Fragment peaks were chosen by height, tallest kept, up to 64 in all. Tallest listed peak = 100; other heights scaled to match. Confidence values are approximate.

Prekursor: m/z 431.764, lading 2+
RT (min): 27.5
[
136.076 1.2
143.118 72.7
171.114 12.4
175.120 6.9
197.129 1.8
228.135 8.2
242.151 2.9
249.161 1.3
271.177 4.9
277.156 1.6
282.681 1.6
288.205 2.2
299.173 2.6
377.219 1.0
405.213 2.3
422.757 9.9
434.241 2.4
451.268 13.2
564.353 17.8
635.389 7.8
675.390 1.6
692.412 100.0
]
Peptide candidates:
- GIGALYIR (confident, 99%)
Formula: C40H67N11O10
Share of listed intensity explained: 99%
Backbone bonds with an ion: 6 of 7
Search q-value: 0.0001
Observed mass: 861.513 Da
Stretches of unproven order: G1-I2
Explained peaks:
- 175.120: y1
- 288.205: y2
- 451.268: y3
- 564.353: y4
- 282.681: y4++
- 635.389: y5
- 692.412: y6
- 171.114: b2
- 228.135: b3
- 299.173: b4
- 271.177: y2-NH3
- 434.241: y3-NH3
- 675.390: y6-NH3
- 143.118: a2
- 422.757: prec-H2O++
- 242.151: internal IGA
- 249.161: internal LY-CO
- 277.156: internal LY
- 405.213: internal GALY
- 136.076: immonium Y

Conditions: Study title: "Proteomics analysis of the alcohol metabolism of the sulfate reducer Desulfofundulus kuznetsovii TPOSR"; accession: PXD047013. Sample from Desulfofundulus sp. TPOSR. The study asks which enzymes a newly isolated thermophilic sulfate reducer uses to oxidise methanol, since its methyl transferase operon is incomplete. Cells were grown with sulfate and methanol, ethanol or lactate as electron donor, in medium with or without cobalt and vitamin B12, and whole-cell proteomes were compared by label-free quantification. Cleaved with trypsin. Tandem mass spectra were obtained on Orbitrap Exploris 480 by means of HCD fragmentation.